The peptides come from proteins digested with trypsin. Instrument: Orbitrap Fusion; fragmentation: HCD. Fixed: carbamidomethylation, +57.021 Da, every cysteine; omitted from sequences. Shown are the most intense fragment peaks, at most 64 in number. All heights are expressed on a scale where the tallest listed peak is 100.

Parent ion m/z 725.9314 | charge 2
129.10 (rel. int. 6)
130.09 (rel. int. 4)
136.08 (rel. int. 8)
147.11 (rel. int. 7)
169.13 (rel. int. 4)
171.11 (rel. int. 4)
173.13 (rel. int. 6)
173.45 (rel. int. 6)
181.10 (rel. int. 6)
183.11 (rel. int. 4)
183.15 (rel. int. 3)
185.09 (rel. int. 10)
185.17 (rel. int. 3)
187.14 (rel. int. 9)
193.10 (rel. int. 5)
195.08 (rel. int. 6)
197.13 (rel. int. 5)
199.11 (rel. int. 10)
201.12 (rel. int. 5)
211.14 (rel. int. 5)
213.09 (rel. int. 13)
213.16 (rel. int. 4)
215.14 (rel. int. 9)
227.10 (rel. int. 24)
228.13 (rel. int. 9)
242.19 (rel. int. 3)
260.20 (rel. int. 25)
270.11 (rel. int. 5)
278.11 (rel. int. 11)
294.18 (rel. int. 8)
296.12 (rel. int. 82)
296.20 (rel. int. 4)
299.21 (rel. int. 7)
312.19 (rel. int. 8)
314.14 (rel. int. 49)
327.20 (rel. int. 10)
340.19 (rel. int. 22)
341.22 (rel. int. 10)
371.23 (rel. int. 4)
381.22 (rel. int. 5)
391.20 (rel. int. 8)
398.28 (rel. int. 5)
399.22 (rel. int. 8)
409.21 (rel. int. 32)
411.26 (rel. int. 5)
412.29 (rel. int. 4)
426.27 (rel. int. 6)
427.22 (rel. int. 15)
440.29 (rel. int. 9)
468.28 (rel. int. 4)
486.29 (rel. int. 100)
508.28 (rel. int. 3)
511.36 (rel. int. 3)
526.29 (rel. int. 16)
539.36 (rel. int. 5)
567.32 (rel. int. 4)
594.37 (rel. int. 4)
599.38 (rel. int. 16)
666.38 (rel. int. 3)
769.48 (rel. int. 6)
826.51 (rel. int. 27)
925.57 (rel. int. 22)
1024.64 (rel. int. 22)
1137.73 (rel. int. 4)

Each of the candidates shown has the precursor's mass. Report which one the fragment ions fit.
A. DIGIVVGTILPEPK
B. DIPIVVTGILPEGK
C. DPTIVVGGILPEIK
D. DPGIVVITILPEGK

C: DPTIVVGGILPEIK. How many b and y ions match? 2 for A, 1 for B, 13 for C and 3 for D.

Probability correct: 99%
Peak assignments: 129.10 (y1-H2O), 130.09 (y1-NH3), 147.11 (y1), 171.11 (int(GI)), 181.10 (int(PT-H2O)), 183.15 (int(LP-CO)), 185.09 (a2), 185.17 (int(IV-CO)), 187.14 (int(TI-CO)), 195.08 (b2-H2O), 197.13 (int(TI-H2O)), 199.11 (int(PT)), 211.14 (int(LP)), 213.09 (b2), 213.16 (int(IV)), 215.14 (int(TI)), 227.10 (int(PE)), 228.13 (int(GGI)), 242.19 (y2-H2O), 260.20 (y2), 294.18 (int(PTI-H2O)), 296.12 (b3-H2O), 312.19 (int(PTI)), 314.14 (b3), 327.20 (int(VGGI)), 340.19 (int(LPE)), 341.22 (int(GGIL)), 371.23 (y3-H2O), 399.22 (a4), 409.21 (b4-H2O), 411.26 (int(PTIV)), 427.22 (b4), 468.28 (y4-H2O), 486.29 (y4), 508.28 (b5-H2O), 526.29 (b5), 599.38 (y5), 769.48 (y7), 826.51 (y8), 925.57 (y9), 1024.64 (y10), 1137.73 (y11)